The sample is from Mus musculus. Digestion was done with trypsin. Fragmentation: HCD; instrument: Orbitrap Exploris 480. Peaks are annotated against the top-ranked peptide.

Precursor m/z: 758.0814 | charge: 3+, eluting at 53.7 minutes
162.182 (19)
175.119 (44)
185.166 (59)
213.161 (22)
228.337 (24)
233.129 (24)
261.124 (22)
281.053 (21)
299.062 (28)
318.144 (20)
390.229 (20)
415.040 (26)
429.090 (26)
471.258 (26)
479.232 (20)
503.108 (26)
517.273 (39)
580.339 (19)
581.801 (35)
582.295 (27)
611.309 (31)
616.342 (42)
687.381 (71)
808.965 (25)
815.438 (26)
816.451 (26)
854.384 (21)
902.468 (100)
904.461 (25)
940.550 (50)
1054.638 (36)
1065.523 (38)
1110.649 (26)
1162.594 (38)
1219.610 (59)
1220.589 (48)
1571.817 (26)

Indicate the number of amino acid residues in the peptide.
The peptide is 22 residues long.

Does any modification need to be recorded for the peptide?
No modifications to list.

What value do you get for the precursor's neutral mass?
Taking the proton mass 1.00728 off the m/z and then multiplying by 3 gives 2271.222 Da.

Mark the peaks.
902.468 -> y8; 687.381 -> y6; 1219.610 -> y11; 185.166 -> a2; 940.550 -> b10; 175.119 -> y1; 616.342 -> y5; 517.273 -> y4; 1065.523 -> y9; 1162.594 -> y10; 581.801 -> y10^2+; 1110.649 -> b12; 815.438 -> y7; 1571.817 -> y15; 233.129 -> int PY-CO; 213.161 -> b2; 261.124 -> int PY; 318.144 -> int GPY

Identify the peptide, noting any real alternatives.
VISTTKAPAAIGPYSQAVQVDR
Match confidence: 99%

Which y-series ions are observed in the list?
y1, y4, y5, y6, y7, y8, y9, y10, y11 and y15.

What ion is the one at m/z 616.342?
That peak, m/z 616.342, is y5: the last 5 residues (VQVDR), charge 1+.

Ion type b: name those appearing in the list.
b2, b10 and b12.